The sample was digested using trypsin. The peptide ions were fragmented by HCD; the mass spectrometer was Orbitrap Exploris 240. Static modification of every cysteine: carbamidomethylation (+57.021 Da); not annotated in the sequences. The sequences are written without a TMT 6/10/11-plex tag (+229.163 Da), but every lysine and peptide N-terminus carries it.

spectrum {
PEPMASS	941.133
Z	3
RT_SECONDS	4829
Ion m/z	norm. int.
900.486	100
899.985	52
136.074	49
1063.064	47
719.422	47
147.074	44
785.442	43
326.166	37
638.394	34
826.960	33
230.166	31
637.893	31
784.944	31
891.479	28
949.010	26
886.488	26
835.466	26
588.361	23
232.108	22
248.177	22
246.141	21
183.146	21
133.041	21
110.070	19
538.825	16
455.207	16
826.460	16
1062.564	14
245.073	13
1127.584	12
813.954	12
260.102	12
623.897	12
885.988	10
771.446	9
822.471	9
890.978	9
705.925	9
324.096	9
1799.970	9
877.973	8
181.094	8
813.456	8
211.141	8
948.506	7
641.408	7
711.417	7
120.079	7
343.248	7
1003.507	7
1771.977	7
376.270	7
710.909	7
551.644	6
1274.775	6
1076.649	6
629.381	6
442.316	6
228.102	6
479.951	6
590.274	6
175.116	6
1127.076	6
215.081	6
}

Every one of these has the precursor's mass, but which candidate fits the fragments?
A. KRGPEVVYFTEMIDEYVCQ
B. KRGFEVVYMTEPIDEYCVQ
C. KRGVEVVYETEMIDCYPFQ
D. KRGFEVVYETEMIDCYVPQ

B - KRGFEVVYMTEPIDEYCVQ. In terms of matched b and y ions, the counts are 2 for A, 12 for B, 1 for C and 7 for D.

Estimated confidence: almost certain
Fragment matches: 900.486 = b11 2+ isotope, 899.985 = b11 2+, 136.074 = immonium Y, 719.422 = b8 2+, 147.074 = y1, 785.442 = b9 2+ isotope, 326.166 = internal-PID, 638.394 = b7 2+ isotope, 826.960 = b10-NH3 2+, 230.166 = whole tag, 637.893 = b7 2+, 784.944 = b9 2+, 891.479 = b11-NH3 2+, 835.466 = b10 2+, 588.361 = b6 2+, 246.141 = y2, 133.041 = immonium C(cam), 538.825 = b5 2+, 455.207 = internal-EPID, 826.460 = b10-H2O 2+, 1062.564 = b14 2+, 1127.584 = b15 2+ isotope, 890.978 = b11-H2O 2+, 948.506 = b12 2+, 711.417 = b8-NH3 2+ isotope, 120.079 = immonium F, 710.909 = b8-NH3 2+, 1274.775 = b7, 1076.649 = b5, 629.381 = b7-NH3 2+, 1127.076 = b15 2+